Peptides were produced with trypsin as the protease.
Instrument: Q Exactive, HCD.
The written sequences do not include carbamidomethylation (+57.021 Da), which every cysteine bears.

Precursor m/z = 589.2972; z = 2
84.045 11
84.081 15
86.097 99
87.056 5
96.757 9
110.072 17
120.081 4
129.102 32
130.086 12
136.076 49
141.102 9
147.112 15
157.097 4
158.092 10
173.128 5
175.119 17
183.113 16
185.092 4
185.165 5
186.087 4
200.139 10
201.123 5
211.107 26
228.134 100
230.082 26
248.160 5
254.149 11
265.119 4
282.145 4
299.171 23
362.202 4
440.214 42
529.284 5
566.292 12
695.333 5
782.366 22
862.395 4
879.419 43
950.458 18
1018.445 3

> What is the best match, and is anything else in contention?
LNAPSEGFNTK [almost certain]

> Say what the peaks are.
| m/z | ion |
|---|---|
| 147.112 | y1 |
| 248.160 | y2 |
| 362.202 | y3 |
| 566.292 | y5 |
| 695.333 | y6 |
| 782.366 | y7 |
| 879.419 | y8 |
| 440.214 | y8++ |
| 950.458 | y9 |
| 228.134 | b2 |
| 299.171 | b3 |
| 129.102 | y1-H2O |
| 130.086 | y1-NH3 |
| 862.395 | y8-NH3 |
| 211.107 | b2-NH3 |
| 282.145 | b3-NH3 |
| 200.139 | a2 |
| 157.097 | int(PS-CO) |
| 158.092 | int(NA-CO) |
| 185.092 | int(PS) |
| 186.087 | int(NA) |
| 84.045 | imm E-H2O |
| 84.081 | imm K-NH3 |
| 86.097 | imm L/I |
| 87.056 | imm N |
| 120.081 | imm F |

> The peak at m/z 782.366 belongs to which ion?
The peak at m/z 782.366 belongs to y7, i.e. the last 7 residues (SEGFNTK), charge 1+.